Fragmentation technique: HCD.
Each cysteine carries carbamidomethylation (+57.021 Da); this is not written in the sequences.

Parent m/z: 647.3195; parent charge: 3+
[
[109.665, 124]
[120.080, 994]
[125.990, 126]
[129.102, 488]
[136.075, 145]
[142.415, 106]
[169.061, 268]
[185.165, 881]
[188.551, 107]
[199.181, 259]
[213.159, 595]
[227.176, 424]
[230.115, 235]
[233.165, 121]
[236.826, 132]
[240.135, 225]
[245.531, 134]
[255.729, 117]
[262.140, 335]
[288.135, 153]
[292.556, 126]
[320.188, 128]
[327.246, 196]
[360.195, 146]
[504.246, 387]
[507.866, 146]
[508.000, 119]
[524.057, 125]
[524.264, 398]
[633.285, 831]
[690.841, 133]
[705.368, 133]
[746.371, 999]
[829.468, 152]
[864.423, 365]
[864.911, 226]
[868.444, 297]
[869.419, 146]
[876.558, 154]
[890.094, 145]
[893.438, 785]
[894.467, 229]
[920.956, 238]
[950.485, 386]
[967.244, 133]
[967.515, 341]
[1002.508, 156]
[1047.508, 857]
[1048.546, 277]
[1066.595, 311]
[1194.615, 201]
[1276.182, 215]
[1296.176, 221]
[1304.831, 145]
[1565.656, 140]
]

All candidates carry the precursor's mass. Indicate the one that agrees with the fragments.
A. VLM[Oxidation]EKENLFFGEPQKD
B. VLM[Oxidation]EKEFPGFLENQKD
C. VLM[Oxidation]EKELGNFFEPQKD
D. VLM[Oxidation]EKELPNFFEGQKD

Candidate B: VLM[Oxidation]EKEFPGFLENQKD. A count of matched b and y ions gives 5 for A, 10 for B, 5 for C and 5 for D.

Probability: 99%
Ions assigned:
120.08	immonium F
185.17	a2
213.16	b2
262.14	y2
360.20	b3
504.25	y4
524.26	b9^2
633.29	y5
746.37	b6
893.44	b7
920.96	y15^2
1047.51	b9